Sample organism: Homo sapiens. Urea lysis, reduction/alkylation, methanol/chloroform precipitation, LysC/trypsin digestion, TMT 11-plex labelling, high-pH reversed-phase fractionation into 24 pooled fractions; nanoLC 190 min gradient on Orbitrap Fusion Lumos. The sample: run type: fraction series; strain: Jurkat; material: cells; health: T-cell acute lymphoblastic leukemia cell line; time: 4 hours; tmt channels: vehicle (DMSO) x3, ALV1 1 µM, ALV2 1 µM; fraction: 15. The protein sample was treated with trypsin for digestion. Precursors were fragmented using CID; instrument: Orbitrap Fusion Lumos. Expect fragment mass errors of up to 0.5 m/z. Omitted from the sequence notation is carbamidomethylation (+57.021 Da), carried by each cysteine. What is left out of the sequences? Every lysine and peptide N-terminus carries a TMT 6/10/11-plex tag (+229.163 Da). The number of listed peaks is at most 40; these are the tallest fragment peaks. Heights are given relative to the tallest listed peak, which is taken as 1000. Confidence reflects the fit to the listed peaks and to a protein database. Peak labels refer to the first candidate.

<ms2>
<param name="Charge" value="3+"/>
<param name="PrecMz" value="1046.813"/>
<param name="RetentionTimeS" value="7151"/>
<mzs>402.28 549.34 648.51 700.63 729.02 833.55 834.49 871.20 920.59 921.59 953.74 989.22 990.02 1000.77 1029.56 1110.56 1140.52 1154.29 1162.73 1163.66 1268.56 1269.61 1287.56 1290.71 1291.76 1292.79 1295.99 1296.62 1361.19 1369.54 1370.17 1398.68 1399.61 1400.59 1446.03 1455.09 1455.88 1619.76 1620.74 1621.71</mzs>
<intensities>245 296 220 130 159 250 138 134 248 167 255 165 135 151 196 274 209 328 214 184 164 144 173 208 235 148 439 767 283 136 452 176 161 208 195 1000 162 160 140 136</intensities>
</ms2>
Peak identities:
y4	402.28
y5	549.34
y6	648.51
b11(2+)	729.02
y8	833.55
y8+i	834.49
y9	920.59
y9+i	921.59
b15(2+)	953.74
b16(2+)	989.22
b8	1140.52
y11	1162.73
y11+i	1163.66
b9	1268.56
b9+i	1269.61
y13	1290.71
b22(2+)	1295.99
b23(2+)	1369.54
b12	1619.76
b12+i	1620.74
Best candidate: CDNSSM[+15.9949]SLQMGYTQGANQSGQVFGLGR
Conf.: 0.85
Next best: none found
Formula: C125[13C]4H205N38[15N]O46S3 | Theoretical neutral mass: 3137.4168 Da | Intensity explained: 43% | Protein: Calponin-2 (CNN2, Q99439) | Protein positions: 240-266 | Species: Homo sapiens | Observed mass: 3137.417 Da